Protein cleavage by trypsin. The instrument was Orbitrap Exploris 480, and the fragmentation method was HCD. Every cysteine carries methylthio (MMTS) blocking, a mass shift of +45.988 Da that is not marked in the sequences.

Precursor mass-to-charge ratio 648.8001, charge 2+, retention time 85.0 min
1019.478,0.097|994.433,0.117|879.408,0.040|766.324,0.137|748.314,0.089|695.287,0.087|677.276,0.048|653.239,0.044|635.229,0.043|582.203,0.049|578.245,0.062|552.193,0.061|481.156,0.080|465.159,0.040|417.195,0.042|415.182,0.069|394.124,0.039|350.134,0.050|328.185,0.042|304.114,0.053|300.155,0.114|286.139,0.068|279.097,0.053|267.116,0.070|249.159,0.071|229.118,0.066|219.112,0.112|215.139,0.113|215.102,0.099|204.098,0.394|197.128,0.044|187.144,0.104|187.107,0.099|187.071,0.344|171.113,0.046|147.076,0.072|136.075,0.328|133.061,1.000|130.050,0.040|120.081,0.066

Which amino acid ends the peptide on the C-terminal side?
Asparagine, i.e. N.

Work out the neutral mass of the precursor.
Neutral mass: 1295.586 Da; formula: (m/z − 1.00728) × 2.

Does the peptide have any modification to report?
No, none.

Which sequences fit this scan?
LTSDYDALDVAN (confidence 99%)

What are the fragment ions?
133.061 y1
204.098 y2
187.071 y2-NH3
136.075 imm. Y
766.324 b7
994.433 b9
300.155 internal DAL
215.139 b2
187.144 a2
187.107 internal DV-CO
215.102 internal DV
748.314 b7-H2O
695.287 b6
481.156 internal SDYD
415.182 internal DALD
286.139 y3-NH3
229.118 internal LD
304.114 internal TSD
279.097 internal DY
350.134 internal YDA
677.276 b6-H2O
171.113 internal VA
197.128 b2-H2O
417.195 b4
328.185 internal LDV
465.159 internal DYDA
879.408 b8
394.124 internal DYD

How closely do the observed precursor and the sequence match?
By calculation the m/z is 648.8013, which means an error of -1.9 ppm.